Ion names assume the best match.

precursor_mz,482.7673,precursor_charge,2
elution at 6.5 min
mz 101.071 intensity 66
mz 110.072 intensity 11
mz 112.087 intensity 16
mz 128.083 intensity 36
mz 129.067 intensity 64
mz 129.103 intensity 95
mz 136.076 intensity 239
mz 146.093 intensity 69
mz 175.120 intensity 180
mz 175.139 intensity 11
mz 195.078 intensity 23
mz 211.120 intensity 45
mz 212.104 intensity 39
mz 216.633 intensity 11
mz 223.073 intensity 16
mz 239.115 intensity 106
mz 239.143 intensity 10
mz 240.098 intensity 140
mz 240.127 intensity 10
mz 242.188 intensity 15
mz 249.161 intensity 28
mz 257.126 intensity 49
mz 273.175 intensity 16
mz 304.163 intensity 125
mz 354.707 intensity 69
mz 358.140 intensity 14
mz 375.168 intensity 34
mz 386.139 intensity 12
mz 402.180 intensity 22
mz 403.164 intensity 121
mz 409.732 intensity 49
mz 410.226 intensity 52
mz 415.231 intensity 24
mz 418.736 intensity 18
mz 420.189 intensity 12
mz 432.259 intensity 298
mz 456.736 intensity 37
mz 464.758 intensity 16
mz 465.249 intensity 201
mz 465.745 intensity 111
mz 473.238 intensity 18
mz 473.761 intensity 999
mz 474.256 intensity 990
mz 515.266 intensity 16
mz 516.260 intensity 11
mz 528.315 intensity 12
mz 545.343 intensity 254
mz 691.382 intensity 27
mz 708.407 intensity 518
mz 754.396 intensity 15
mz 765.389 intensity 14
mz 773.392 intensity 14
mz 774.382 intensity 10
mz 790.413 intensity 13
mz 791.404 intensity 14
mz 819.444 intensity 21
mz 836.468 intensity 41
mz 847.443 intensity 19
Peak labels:
| m/z | ion |
|---|---|
| 175.120 | y1 +R |
| 304.163 | y2 +E |
| 432.259 | y3 +K |
| 545.343 | y4 +L |
| 273.175 | y4^2 |
| 708.407 | y5 +Y |
| 354.707 | y5^2 |
| 836.468 | y6 +Q |
| 418.736 | y6^2 |
| 257.126 | b2 +QQ |
| 420.189 | b3 +Y |
| 790.413 | b6 +LKE |
| 415.231 | y3-NH3 |
| 528.315 | y4-NH3 |
| 691.382 | y5-NH3 |
| 819.444 | y6-NH3 |
| 409.732 | y6-H2O^2 |
| 410.226 | y6-NH3^2 |
| 239.115 | b2-H2O |
| 240.098 | b2-NH3 |
| 402.180 | b3-H2O |
| 403.164 | b3-NH3 |
| 515.266 | b4-H2O |
| 773.392 | b6-NH3 |
| 101.071 | a1 |
| 473.761 | p-H2O^2 |
| 474.256 | p-NH3^2 |
| 242.188 | internal LK |
| 112.087 | imm. R-NH3 |
| 136.076 | imm. Y |
First choice: QQYLKER (prob. 99%)
Modifications: none
Intensity explained: 82%
Backbone bonds with an ion: 6 of 6
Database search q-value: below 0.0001
From protein: Radical SAM domain protein (DEACI_0050, A0A8S0W1K2)

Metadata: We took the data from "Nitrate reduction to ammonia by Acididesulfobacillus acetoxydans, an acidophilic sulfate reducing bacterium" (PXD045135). The sample was taken from Acididesulfobacillus acetoxydans. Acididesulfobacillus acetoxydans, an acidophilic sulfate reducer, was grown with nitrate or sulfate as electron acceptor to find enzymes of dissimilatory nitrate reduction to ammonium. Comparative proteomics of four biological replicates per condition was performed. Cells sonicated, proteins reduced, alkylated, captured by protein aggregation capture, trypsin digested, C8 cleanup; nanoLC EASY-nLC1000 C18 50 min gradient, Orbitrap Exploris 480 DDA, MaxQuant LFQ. The enzyme used for digestion was trypsin. Recorded with HCD fragmentation (instrument: Orbitrap Exploris 480).